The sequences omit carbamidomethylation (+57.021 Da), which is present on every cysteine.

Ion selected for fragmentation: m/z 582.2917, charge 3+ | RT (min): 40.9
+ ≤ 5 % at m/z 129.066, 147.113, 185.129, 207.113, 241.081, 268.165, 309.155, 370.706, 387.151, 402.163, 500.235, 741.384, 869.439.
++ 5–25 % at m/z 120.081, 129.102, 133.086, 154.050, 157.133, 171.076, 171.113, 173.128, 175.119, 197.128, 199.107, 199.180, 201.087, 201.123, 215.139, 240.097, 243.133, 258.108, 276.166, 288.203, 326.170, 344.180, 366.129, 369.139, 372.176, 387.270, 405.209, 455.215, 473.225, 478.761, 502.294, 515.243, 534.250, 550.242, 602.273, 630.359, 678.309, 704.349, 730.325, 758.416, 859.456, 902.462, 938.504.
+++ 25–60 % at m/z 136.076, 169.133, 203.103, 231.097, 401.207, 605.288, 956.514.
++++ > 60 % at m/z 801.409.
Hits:
- SE[Methyl]LEEQLTPVAEETR (prob. 0.90)
Mods: methylation on E2 | Precursor mass error: +0.3 ppm | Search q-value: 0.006 | Protein: Apolipoprotein E (APOE, P02649) | Protein positions: 94-108 | Species: Homo sapiens
Annotated peaks:
175.119,y1
276.166,y2
405.209,y3
534.250,y4
605.288,y5
704.349,y6
801.409,y7
401.207,y7 2+
902.462,y8
231.097,b2
344.180,b3
473.225,b4
602.273,b5
730.325,b6
326.170,b3-H2O
455.215,b4-H2O
203.103,a2
169.133,internal-PV-CO
171.113,internal-VA
197.128,internal-PV
199.107,internal-TP
201.087,internal-AE
215.139,internal-LT
240.097,internal-EQ-H2O
243.133,internal-LE
258.108,internal-EQ
268.165,internal-PVA
369.139,internal-EEQ-H2O
372.176,internal-LEE
387.151,internal-EEQ
500.235,internal-LEEQ

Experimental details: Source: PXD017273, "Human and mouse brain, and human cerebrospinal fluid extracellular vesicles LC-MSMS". The study's record names Homo sapiens and Mus musculus. The study develops and quality-controls protocols for separating extracellular vesicles from human and mouse brain tissue and from human cerebrospinal fluid, characterising them biophysically and by proteomics. This deposited run covers the proteome of extracellular vesicles isolated from human cerebrospinal fluid. Sample conditions: material: cerebrospinal fluid extracellular vesicles; extract: phosphatidylserine affinity capture (MagCapture), in-gel digestion. Enzyme: trypsin. Acquired on Q Exactive HF with HCD.